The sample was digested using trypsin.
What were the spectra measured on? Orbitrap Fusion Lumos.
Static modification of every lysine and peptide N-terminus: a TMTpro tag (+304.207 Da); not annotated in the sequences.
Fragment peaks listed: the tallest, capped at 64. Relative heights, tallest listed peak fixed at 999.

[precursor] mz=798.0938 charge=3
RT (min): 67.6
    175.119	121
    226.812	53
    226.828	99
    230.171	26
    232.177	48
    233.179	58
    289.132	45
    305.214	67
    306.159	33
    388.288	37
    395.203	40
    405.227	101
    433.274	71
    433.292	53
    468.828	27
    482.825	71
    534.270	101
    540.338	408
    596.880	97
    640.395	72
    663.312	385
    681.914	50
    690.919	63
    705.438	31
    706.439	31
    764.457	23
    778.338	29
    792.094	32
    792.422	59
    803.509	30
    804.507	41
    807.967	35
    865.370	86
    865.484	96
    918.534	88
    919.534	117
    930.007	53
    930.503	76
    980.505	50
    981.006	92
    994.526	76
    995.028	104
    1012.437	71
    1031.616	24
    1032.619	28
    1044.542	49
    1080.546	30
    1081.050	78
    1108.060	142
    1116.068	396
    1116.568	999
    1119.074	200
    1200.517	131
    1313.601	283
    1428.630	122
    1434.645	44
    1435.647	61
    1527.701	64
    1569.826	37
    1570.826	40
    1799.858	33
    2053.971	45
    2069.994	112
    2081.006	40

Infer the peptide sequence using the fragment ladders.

The 3+ precursor ion, m/z 798.0938, has neutral mass 2391.260 Da.

The y-ion series, read from the C-terminus, with a start of 19.018 (water plus a proton):
y1 175.119: +156.101 = R
y2 306.159: +131.040 = M
y3 405.227: +99.068 = V
y4 534.270: +129.043 = E
y5 663.312: +129.042 = E
y6 778.338: +115.026 = D
y7 865.370: +87.032 = S
y8 1012.437: +147.067 = F
y10 1200.517: +188.080 = a gap that could be G + M, or S + T
y11 1313.601: +113.084 = L/I
y12 1428.630: +115.029 = D
y13 1527.701: +99.071 = V
Interval from the last y ion to the full peptide (MH+): 864.57 = a gap that could be K(+304.21) + Q, after taking off the terminal +304.21

Putting the steps together: (864.57 Da)VDL(188.080 Da)FSDEEVMR. This is not a full sequence. Mass does not tell L from I, so L stands for either.

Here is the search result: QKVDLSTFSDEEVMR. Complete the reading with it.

[TMTpro]-QK[TMTpro] accounts for the 864.57 gap (calc. 864.568).
ST accounts for the 188.080 gap (calc. 188.080).
The whole peptide comes to 2391.260 Da, against 2391.260 measured.

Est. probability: 99%
Annotation:
540.338 b_4++
663.312 y_5
1313.601 y_11
1200.517 y_10
1428.630 y_12
175.119 y_1
995.028 b_12++ 13C
534.270 y_4
405.227 y_3
596.880 b_5++
865.484 b_10++
981.006 y_14++ 13C
865.370 y_7
994.526 b_12++
930.503 b_11++ 13C
640.395 b_6++
433.274 b_1
1012.437 y_8
482.825 b_3++
305.214 cleaved tag
1527.701 y_13
690.919 b_7++
792.422 p-NH3+++
930.007 b_11++
433.292 b_2++
980.505 y_14++
681.914 b_7-H2O++
289.132 y_2-NH3
807.967 b_9++
306.159 y_2
792.094 p-H2O+++
778.338 y_6
764.457 b_8++